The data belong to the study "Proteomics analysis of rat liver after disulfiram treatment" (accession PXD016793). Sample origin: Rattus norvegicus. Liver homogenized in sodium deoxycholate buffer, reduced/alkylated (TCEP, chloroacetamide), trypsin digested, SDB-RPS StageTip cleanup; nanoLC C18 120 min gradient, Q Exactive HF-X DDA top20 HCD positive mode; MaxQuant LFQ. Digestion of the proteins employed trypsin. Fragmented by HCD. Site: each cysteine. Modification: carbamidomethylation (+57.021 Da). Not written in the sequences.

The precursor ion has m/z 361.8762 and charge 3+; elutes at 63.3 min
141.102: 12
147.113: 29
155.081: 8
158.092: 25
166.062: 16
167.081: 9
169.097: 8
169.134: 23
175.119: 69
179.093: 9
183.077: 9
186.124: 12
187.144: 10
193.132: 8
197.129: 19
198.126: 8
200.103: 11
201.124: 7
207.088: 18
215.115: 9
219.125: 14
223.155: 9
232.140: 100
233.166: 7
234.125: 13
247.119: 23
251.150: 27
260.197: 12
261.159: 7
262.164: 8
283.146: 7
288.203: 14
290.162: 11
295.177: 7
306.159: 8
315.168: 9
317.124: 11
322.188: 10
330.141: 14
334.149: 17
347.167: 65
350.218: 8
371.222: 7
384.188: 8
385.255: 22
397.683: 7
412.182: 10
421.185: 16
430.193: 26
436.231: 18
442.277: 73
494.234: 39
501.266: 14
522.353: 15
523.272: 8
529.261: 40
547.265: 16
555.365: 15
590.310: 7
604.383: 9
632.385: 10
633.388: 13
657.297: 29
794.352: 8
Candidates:
  KGEDVLGPLR (confidence 0.99)
Modifications: none; Elemental formula: C47H82N14O15; Theoretical neutral mass: 1082.6084 Da; Precursor error: -1.5 ppm; Matched intensity: 32%; Organism: Rattus norvegicus; Observed mass: 1082.607 Da; Order not fixed by the main ion series: K1-G2
Peak annotations:
m/z 175.119: y1
m/z 288.203: y2
m/z 385.255: y3
m/z 193.132: y3++
m/z 442.277: y4
m/z 555.365: y5
m/z 186.124: b2
m/z 315.168: b3
m/z 430.193: b4
m/z 529.261: b5
m/z 158.092: y1-NH3
m/z 169.097: b2-NH3
m/z 412.182: b4-H2O
m/z 207.088: b4-NH3++
m/z 501.266: a5